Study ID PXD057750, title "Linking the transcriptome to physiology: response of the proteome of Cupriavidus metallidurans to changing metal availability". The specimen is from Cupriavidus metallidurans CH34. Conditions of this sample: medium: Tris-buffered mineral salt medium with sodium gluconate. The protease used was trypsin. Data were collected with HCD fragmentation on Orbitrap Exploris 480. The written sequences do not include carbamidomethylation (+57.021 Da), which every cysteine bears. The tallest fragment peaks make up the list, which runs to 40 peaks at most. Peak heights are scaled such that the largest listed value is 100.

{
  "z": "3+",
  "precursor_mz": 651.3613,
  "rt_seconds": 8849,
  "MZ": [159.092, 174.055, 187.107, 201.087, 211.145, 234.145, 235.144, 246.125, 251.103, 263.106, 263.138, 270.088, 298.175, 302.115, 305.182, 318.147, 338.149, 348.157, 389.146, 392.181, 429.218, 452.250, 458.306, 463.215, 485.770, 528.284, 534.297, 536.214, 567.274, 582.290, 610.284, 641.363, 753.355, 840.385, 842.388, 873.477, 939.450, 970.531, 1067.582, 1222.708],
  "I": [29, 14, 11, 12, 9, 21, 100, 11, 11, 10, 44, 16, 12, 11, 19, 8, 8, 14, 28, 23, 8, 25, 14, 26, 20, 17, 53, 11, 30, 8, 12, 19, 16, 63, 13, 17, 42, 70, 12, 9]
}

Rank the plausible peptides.
PISMVLPFPPGGSVDIVAR, probability 99%

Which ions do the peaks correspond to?
458.306 y4
873.477 y9
970.531 y10
485.770 y10^2
1067.582 y11
534.297 y11^2
211.145 b2
298.175 b3
429.218 b4
528.284 b5
641.363 b6
318.147 internal SMV

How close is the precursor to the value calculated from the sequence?
With a calculated m/z of 651.3606, the error comes to +1.0 ppm.